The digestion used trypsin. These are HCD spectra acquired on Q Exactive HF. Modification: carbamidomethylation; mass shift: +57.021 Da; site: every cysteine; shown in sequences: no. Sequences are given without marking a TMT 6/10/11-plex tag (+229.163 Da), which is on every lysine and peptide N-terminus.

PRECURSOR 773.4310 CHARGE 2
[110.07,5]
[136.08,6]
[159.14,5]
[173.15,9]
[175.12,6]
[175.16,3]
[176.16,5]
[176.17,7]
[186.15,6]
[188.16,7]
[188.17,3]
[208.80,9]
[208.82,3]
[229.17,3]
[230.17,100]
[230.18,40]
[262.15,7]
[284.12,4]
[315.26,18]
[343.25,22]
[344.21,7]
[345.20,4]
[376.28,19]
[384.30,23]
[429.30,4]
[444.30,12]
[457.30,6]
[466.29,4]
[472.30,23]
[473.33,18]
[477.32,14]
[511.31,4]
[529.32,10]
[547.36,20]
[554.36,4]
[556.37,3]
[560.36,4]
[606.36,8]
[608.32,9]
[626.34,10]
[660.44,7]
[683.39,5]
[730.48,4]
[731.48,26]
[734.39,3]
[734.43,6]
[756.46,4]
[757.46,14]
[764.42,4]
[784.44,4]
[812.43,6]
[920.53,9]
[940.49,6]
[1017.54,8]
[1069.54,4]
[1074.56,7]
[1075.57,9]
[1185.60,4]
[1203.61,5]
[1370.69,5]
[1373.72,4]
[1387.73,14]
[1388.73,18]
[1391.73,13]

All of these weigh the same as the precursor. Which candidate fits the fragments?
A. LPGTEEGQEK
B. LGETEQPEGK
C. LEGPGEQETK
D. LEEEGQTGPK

C. The counts of b and y ions that match are 3 for A, 5 for B, 14 for C and 6 for D.

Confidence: 99%
Fragment annotation: 376.28 = y1 | 477.32 = y2 | 606.36 = y3 | 734.43 = y4 | 1017.54 = y7 | 1074.56 = y8 | 1203.61 = y9 | 343.25 = b1 | 472.30 = b2 | 529.32 = b3 | 683.39 = b5 | 812.43 = b6 | 940.49 = b7 | 1069.54 = b8 | 1185.60 = y9-H2O | 315.26 = a1 | 444.30 = a2 | 784.44 = a6 | 764.42 = p-H2O++ | 284.12 = int. EGP | 230.17 = cleaved tag | 1075.57 = y8 isotope